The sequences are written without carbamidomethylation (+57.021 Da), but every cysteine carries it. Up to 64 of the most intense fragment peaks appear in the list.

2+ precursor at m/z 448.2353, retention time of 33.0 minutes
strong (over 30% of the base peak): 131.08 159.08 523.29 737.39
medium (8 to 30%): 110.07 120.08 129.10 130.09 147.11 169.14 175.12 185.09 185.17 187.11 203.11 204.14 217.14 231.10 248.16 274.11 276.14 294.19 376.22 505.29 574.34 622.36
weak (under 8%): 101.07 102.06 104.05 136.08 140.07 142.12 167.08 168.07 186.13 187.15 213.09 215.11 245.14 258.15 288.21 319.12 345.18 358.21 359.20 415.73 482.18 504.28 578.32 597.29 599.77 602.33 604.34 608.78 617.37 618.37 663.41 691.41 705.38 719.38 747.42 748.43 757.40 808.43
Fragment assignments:
y1: 147.11
y2: 248.16
y3: 376.22
y4: 523.29
y5: 622.36
y6: 737.39
y7: 808.43
b2: 159.08
b3: 274.11
y1-H2O: 129.10
y1-NH3: 130.09
y3-H2O: 358.21
y3-NH3: 359.20
y4-H2O: 505.29
y6-H2O: 719.38
a2: 131.08
int. DV-CO: 187.11
int. DV: 215.11
int. FQ: 276.14
imm Q: 101.07
imm F: 120.08
Assignment: SADVFQTK
Confidence: 99%
Mods: none; Elemental formula: C39H62N10O14; Precursor error: +12.7 ppm; Explained intensity: 60%; Bond coverage: 7 of 7; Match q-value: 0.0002; Observed mass: 894.456 Da; Residues the ladder does not order: none

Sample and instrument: Recorded for this sample: material: bacterial cells; medium: meat simulation medium; time: exponential growth phase. For digestion, trypsin was used. Spectra were acquired by HCD fragmentation; the instrument was Q Exactive HF-X.